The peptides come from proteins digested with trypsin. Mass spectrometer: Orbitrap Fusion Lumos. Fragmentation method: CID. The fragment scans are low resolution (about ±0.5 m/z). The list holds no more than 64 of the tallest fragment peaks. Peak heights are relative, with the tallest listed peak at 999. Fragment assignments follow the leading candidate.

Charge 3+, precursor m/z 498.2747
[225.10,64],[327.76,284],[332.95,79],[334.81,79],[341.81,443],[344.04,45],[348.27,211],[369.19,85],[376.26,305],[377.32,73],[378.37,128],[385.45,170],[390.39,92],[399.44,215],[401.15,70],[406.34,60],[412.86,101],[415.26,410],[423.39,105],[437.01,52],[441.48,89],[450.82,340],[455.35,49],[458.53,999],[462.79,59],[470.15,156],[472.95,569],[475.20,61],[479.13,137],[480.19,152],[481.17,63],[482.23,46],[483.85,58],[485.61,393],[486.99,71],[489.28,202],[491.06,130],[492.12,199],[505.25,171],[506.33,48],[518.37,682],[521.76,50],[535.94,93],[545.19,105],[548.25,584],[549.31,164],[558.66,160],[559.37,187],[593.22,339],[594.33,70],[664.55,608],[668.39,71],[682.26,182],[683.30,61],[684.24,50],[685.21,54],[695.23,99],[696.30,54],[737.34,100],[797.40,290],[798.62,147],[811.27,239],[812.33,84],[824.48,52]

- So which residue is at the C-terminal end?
  Arginine (R)

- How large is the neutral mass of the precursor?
  1491.802 Da = 3 × (m/z − 1.00728).

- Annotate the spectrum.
  y3 +FTR at 423.39, y5 +GL at 593.22, y7 +FA at 811.27, y9²⁺ +SH at 518.37, b3 +(+229.16)-LDS at 545.19, b4 +H at 682.26, b4²⁺ at 341.81, b5²⁺ +F at 415.26, b6²⁺ +A at 450.82, b7²⁺ +G at 479.13, b8²⁺ +L at 535.94, b7-H2O²⁺ at 470.15, y5 13C at 594.33, b4 13C at 683.30, y7 13C at 812.33

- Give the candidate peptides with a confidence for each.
  #1 (+229.16)-LDSHFAGLFTR 99%

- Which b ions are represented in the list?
  b3, b4, b5, b6, b7 and b8.